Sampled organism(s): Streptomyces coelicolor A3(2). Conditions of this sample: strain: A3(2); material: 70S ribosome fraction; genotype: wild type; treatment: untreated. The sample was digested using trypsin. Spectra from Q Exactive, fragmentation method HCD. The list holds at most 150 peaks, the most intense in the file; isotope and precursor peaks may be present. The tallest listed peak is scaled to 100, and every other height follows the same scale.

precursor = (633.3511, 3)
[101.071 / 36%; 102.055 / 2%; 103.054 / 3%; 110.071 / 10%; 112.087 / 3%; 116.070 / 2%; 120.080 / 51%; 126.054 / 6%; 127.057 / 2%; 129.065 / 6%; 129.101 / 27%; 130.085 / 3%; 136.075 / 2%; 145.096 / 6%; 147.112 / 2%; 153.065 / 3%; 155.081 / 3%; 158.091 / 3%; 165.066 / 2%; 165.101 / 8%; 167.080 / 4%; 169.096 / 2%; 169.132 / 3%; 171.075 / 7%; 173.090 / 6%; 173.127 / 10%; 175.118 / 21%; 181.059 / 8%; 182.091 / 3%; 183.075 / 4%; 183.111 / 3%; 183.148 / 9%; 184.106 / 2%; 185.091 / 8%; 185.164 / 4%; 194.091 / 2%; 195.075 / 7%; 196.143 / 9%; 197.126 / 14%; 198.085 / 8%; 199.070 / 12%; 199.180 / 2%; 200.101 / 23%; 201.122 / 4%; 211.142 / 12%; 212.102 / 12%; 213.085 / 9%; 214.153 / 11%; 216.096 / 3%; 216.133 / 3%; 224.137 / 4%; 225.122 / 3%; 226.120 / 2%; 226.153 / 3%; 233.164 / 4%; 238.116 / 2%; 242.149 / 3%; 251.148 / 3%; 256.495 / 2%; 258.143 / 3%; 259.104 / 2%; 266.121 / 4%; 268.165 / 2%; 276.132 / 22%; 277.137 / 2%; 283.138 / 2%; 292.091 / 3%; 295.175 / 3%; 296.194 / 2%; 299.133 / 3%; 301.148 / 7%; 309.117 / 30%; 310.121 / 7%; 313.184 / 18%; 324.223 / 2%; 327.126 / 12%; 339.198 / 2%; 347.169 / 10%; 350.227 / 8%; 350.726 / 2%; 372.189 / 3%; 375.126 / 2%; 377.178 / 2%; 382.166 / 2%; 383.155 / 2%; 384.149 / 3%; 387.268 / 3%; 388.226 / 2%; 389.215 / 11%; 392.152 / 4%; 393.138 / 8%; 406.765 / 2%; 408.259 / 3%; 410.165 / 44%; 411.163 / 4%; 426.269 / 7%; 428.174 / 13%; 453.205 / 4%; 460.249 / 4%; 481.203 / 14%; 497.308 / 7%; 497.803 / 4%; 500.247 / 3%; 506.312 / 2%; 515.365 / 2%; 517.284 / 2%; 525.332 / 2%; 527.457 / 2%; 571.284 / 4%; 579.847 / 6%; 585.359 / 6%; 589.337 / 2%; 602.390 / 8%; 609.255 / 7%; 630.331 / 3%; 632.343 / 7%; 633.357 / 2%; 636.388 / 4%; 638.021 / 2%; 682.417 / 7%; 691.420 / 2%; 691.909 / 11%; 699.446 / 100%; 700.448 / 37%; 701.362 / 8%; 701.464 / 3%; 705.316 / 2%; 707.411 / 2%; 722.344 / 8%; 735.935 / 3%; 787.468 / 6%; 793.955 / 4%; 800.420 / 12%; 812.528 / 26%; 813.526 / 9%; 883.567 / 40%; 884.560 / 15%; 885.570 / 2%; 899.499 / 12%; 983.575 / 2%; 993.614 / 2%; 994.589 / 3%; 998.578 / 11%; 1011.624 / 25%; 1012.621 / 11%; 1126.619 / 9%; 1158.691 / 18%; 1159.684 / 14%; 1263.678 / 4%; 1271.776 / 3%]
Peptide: [Gln->pyro-Glu]-QSQTAQLFQALPSKLVR (confident, 99%)
Calculated monoisotopic mass: 1897.0421 Da
Share of listed intensity explained: 68%
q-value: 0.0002
From protein: Large ribosomal subunit protein uL10 (rplJ, P41103)
Protein positions: 144-160
Organism: Streptomyces coelicolor
Ion assignments: {"699.45": "y6", "120.08": "immonium F", "410.17": "b4-H2O", "883.57": "y8", "700.45": "y6 isotope", "101.07": "immonium Q", "309.12": "b3-H2O", "812.53": "y7", "1011.62": "y9", "200.10": "int. AQ", "276.13": "int. FQ", "175.12": "y1", "313.18": "int. AQL", "1158.69": "y10", "1159.68": "y10 isotope", "481.20": "b5-H2O", "428.17": "b4", "199.07": "b2", "327.13": "b3", "211.14": "int. LP", "214.15": "int. QL-CO", "1012.62": "y9 isotope", "691.91": "y12-NH3^2", "389.22": "int. QLF", "347.17": "int. FQA", "813.53": "y7 isotope", "183.15": "int. LP-CO", "181.06": "b2-H2O", "722.34": "b7-H2O", "185.09": "int. PS", "198.09": "int. SQ-H2O", "350.23": "y6^2", "602.39": "y5", "301.15": "int. QTA", "171.08": "a2", "682.42": "y6-NH3", "609.26": "b6-H2O", "310.12": "b3-H2O isotope", "426.27": "int. LPSK", "497.31": "y9-H2O^2", "579.85": "y10^2", "173.09": "int. TA", "145.10": "int. TA-CO", "167.08": "int. PS-H2O", "497.80": "y9-NH3^2", "460.25": "int. AQLF", "636.39": "y11^2", "216.13": "int. SK", "242.15": "int. QL", "387.27": "y3", "994.59": "y9-NH3", "216.10": "int. SQ", "112.09": "immonium R-NH3", "158.09": "y1-NH3", "155.08": "int. TA-H2O", "299.13": "a3", "735.94": "y13^2", "1271.78": "y11", "993.61": "y9-H2O", "515.37": "y4", "506.31": "y9^2", "525.33": "int. PSKLV", "283.14": "int. QTA-H2O", "277.14": "int. FQ isotope", "350.73": "y6^2 isotope", "406.77": "y7^2", "691.42": "y12-H2O^2"}
Further peaks fit a co-eluting peptide: ISIPLIHQVVVAQNAAAR [z=3] - b2 201.12, y4 388.23, y6 630.33, y7 701.36, y9 899.50, y11 1126.62, y12 1263.68